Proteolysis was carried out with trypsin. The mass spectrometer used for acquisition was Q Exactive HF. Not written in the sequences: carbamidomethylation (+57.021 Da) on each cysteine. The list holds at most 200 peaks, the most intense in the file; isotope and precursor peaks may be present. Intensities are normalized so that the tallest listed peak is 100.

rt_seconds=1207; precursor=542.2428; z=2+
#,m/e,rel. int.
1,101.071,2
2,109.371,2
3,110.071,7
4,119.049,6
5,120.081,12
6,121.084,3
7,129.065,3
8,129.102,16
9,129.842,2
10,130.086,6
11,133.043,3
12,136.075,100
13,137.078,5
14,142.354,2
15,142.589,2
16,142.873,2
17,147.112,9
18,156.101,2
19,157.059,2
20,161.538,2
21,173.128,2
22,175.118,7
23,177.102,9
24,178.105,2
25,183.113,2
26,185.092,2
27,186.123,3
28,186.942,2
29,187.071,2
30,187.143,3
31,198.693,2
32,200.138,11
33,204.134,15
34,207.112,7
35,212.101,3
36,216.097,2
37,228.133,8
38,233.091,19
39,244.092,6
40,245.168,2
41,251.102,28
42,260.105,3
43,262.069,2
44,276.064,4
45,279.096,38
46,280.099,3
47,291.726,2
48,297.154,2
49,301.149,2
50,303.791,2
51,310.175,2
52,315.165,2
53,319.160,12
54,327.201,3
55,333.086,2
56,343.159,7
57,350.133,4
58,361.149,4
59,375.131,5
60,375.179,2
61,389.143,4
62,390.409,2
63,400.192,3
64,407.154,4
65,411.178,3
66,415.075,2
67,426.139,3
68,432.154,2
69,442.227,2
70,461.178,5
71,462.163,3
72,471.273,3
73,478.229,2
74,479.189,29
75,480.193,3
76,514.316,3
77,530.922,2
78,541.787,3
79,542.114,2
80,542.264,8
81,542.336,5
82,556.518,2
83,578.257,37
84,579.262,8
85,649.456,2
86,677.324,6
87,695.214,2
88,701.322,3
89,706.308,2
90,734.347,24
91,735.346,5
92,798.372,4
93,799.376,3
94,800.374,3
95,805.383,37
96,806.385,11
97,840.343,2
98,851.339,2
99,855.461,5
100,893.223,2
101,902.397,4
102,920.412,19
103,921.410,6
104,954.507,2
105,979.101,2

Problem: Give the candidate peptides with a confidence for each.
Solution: YDAGVVCDGK - confident, 99%

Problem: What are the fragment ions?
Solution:
101.071: int(AG-CO)
129.065: int(AG)
129.102: y1-H2O
130.086: y1-NH3
133.043: immonium C(cam)
136.075: immonium Y
137.078: immonium Y isotope
147.112: y1
186.123: y2-H2O
187.071: int(DA)
204.134: y2
228.133: int(AGV)
244.092: int(DAG)
251.102: a2
260.105: int(VC)
276.064: int(CD)
279.096: b2
280.099: b2 isotope
301.149: y3-H2O
319.160: y3
327.201: int(AGVV)
333.086: int(CDG)
343.159: int(DAGV)
350.133: b3
375.131: int(VCD)
389.143: b4-H2O
407.154: b4
432.154: int(VCDG)
461.178: y4-H2O
462.163: y4-NH3
479.189: y4
480.193: y4 isotope
578.257: y5
579.262: y5 isotope
677.324: y6
734.347: y7
735.346: y7 isotope
805.383: y8
806.385: y8 isotope
902.397: y9-H2O
920.412: y9
921.410: y9 isotope

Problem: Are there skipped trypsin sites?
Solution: The peptide contains none.

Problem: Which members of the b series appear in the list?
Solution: b2, b3 and b4.